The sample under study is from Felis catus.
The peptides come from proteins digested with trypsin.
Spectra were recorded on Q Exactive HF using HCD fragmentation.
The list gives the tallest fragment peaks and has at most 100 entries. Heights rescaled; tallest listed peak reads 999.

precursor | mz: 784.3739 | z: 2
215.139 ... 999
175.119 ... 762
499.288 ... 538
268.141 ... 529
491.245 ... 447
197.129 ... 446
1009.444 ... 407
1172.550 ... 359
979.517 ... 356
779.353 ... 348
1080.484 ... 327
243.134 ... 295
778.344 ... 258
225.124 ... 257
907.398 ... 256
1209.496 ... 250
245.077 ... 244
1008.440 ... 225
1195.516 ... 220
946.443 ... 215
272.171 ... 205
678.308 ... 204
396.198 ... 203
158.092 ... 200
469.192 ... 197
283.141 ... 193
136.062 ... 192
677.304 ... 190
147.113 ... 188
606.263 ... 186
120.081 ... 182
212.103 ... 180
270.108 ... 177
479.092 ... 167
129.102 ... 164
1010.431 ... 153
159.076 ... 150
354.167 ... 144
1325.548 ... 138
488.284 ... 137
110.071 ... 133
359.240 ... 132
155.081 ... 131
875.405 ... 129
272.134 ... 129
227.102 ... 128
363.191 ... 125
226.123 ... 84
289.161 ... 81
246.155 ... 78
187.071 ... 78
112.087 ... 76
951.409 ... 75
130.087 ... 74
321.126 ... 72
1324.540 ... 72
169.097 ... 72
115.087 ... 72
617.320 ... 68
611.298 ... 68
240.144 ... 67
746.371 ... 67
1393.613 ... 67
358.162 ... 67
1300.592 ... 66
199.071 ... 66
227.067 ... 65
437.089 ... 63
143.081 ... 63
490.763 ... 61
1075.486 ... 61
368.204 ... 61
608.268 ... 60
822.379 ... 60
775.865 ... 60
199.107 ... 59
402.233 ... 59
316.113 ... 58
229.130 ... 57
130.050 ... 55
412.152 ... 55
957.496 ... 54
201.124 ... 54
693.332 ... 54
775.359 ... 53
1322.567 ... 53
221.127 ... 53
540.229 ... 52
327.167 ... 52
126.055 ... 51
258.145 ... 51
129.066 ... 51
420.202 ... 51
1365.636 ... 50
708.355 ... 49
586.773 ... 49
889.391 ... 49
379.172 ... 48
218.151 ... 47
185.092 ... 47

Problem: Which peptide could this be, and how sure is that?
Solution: (-17.03)-QRQPEAEEEELAR
ID confidence: very strong

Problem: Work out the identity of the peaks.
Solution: {"175.119": "y1", "246.155": "y2", "359.240": "y3", "488.284": "y4", "617.320": "y5", "746.371": "y6", "875.405": "y7", "946.443": "y8", "1075.486": "y9", "1172.550": "y10", "586.773": "y10^2", "1300.592": "y11", "268.141": "b2", "396.198": "b3", "693.332": "b6", "822.379": "b7", "951.409": "b8", "1209.496": "b10", "1322.567": "b11", "1393.613": "b12", "158.092": "y1-17", "229.130": "y2-17", "379.172": "b3-17", "240.144": "a2", "368.204": "a3", "775.359": "prec-18^2", "775.865": "prec-17^2", "112.087": "immonium R-17"}
Likely co-fragmented peptide: ELEDATETADAMNR, 2+, precursor 783.34. Ions: b2 243.134, y2 289.161, y3 420.202, y5 606.263, y6 677.304, y7 778.344, y9 1008.440